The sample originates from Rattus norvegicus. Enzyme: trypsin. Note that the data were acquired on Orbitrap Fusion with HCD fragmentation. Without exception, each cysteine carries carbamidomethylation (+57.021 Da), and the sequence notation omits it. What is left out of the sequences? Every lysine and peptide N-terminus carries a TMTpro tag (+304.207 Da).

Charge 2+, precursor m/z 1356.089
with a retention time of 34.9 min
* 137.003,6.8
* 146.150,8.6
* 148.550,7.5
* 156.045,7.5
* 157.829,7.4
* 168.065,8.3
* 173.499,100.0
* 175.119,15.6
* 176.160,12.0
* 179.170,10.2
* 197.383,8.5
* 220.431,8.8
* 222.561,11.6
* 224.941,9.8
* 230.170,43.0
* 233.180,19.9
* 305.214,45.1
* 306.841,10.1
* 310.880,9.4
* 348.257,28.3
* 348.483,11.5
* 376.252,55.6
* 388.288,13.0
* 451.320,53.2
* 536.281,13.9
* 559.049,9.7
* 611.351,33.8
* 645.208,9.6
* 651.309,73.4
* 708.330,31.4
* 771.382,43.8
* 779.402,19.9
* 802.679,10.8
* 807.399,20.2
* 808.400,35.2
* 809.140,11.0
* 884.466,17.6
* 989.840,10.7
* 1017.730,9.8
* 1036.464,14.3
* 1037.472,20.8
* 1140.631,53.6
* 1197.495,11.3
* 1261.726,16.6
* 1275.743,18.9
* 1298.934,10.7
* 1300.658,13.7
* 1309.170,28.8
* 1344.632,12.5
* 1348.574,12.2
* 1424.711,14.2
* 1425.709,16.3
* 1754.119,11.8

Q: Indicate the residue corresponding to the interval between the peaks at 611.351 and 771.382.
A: The peaks are 160.031 apart, matching cysteine (C) with carbamidomethylation with residue mass 160.031.

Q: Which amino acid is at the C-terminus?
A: Lysine, symbol K.

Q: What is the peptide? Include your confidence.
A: ACDGVNDCGDQSDELCCK, probability 99%

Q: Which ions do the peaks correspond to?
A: intact tag (305.214); a1 (348.257); b1 (376.252); y1 (451.320); b2 (536.281); y2 (611.351); b3 (651.309); b4 (708.330); y3 (771.382); a5 (779.402); b5 (807.399); y4 (884.466); b7 (1036.464)

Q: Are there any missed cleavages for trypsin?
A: Zero missed sites.

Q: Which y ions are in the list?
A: y1, y2, y3 and y4.